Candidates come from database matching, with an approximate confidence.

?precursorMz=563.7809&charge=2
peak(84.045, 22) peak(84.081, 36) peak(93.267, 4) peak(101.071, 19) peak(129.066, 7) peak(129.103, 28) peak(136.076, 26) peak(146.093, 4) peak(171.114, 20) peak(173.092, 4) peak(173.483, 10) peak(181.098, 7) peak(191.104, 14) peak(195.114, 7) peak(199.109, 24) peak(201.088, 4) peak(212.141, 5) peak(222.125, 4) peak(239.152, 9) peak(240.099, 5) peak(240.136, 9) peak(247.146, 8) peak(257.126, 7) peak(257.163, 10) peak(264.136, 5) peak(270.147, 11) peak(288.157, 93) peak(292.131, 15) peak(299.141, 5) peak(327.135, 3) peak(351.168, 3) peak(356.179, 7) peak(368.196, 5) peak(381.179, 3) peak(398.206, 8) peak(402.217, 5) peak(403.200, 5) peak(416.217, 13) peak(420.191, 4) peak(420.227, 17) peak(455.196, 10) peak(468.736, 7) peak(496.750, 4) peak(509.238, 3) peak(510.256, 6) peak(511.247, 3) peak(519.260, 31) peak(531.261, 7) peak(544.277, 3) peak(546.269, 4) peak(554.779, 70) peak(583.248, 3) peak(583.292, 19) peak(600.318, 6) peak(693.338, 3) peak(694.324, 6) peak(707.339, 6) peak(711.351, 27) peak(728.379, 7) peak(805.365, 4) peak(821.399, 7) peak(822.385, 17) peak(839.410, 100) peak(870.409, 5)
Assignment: KQYYQQPTA - 0.99
PTMs: none | Formula: C51H75N13O16 | Theoretical neutral mass: 1125.5455 Da | Mass error: +1.6 ppm | Intensity explained: 84% | Cleavages seen: 7 of 8 | From protein: Zinc finger RNA-binding protein (ZFR, Q96KR1) | Location: 158-166 | Protein's organism: Homo sapiens | Stretches of unproven order: K1-Q2
Labelled peaks:
84.045 Q-17 immonium
84.081 K-17 immonium
101.071 Q immonium
136.076 Y immonium
171.114 internal-PT-28
173.092 y2-18
181.098 internal-PT-18
191.104 y2
199.109 internal-PT
239.152 b2-18
240.136 b2-17
257.126 internal-QQ
257.163 b2
264.136 internal-QY-28
270.147 y3-18
288.157 y3
292.131 internal-QY
299.141 internal-YY-28
327.135 internal-YY
356.179 b5^2+
398.206 y4-18
402.217 b3-18
403.200 b3-17
416.217 y4
420.191 internal-YQQ
420.227 b3
455.196 internal-QYY
468.736 b7^2+
510.256 b8-18^2+
519.260 b8^2+
544.277 y5
554.779 parent-18^2+
583.292 b4
693.338 b5-18
694.324 b5-17
707.339 y6
711.351 b5
821.399 b6-18
822.385 b6-17
839.410 b6
870.409 y7

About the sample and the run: The material is from Homo sapiens. Experimental condition: run type: fraction series; strain: SK-N-MC expressing HLA-A*02:01; material: cells; health: Ewing sarcoma; treatment: interferon gamma; dose: 100 IU/mL; time: 24 h; extract: HLA class I peptides (bb7.2 immunoprecipitation); fraction: 9. The peptides were analyzed without enzymatic digestion. Acquisition details: instrument Orbitrap Fusion, fragmentation HCD.